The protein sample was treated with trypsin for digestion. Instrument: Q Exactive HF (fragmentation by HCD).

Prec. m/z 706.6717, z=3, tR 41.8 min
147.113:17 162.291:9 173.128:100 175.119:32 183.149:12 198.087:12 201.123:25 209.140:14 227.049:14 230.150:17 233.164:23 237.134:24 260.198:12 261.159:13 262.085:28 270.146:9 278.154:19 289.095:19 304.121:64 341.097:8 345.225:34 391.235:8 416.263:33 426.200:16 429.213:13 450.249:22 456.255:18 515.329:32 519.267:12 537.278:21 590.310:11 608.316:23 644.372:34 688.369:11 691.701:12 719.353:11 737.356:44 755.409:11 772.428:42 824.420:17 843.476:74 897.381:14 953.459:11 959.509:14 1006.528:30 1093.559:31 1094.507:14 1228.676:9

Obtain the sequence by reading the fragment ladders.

The precursor's neutral mass is 2116.993 Da, given m/z 706.6717 and charge 3+.

The y ladder begins at 19.018 (water plus a proton) and is read from the C-terminus:
y1 175.119: +156.101 = R
y3 345.225: +170.106 = a gap, perhaps A + V, or G + L/I
y4 416.263: +71.038 = A
y5 515.329: +99.066 = V
y6 644.372: +129.043 = E
y7 772.428: +128.056 = Q
y8 843.476: +71.048 = A
y9 1006.528: +163.052 = Y
y10 1093.559: +87.031 = S
From the final y ion to the whole peptide (MH+): 1024.44 = a gap, not read here

Start at 1.007 (a proton) and follow the b series from the N-terminus:
b2 237.134: +236.127 = a gap, perhaps H + V
b ion 450.249: +213.115 = a gap, perhaps G + R, or N + V
b ion 537.278: +87.029 = S
b ion 608.316: +71.038 = A
b ion 737.356: +129.040 = E
b ion 897.381: +160.025 = C(+57.02)

From b 897.381, y 1093.559 and the neutral mass: 128.07 = Q

Partial sequence: {236.127}{213.115}SAEC[+57.0215]QSYAQEVA{170.106}R.

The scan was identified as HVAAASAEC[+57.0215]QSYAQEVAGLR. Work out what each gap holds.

HV weighs 236.127, for the gap of 236.127.
AAA weighs 213.111, for the gap of 213.115.
GL weighs 170.106, for the gap of 170.106.
Total: 2116.996 Da calculated, 2116.993 Da from the precursor.

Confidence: firm
Peak labels: [(175.119, "y1"), (209.140, "a2"), (237.134, "b2"), (289.095, "int. C[+57.0215]Q"), (345.225, "y3"), (416.263, "y4"), (450.249, "b5"), (515.329, "y5"), (519.267, "b6-H2O"), (537.278, "b6"), (590.310, "b7-H2O"), (608.316, "b7"), (644.372, "y6"), (719.353, "b8-H2O"), (737.356, "b8"), (755.409, "y7-NH3"), (772.428, "y7"), (843.476, "y8"), (897.381, "b9"), (1006.528, "y9"), (1093.559, "y10")]